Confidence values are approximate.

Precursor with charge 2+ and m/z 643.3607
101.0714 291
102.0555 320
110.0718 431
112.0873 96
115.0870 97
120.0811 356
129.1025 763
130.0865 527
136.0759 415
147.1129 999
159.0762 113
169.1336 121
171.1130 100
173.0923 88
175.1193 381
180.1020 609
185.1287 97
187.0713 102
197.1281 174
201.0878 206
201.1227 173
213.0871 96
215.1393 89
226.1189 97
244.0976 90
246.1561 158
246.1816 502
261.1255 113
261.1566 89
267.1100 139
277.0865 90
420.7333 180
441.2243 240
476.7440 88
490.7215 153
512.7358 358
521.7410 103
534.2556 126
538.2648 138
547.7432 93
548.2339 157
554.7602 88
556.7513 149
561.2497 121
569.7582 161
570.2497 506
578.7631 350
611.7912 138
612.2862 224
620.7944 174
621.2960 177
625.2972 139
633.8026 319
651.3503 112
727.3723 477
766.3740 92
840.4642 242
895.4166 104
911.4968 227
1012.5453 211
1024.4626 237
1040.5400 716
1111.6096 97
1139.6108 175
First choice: RQAELELAEVK
Estimated probability: 99%
Not ruled out: none
Modified residues: none
Formula: C55H96N16O19
Calculated monoisotopic mass: 1284.7038 Da
Precursor mass error: +2.4 ppm
Matched intensity: 39%
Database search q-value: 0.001
Stretches of unproven order: R1-E6
Assignments: {"101.07": "imm Q", "102.06": "imm E", "112.09": "imm R-NH3", "129.10": "y1-H2O", "130.09": "y1-NH3", "147.11": "y1", "246.18": "y2", "420.73": "b7 2+", "727.37": "b6", "840.46": "b7", "911.50": "b8", "1012.55": "a9", "1040.54": "b9", "1111.61": "y10-H2O", "1139.61": "b10"}

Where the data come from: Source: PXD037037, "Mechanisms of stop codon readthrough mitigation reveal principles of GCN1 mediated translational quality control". The study's record names Caenorhabditis elegans and Homo sapiens. The sample was digested using trypsin. MS2 spectra: HCD, acquired on Q Exactive HF.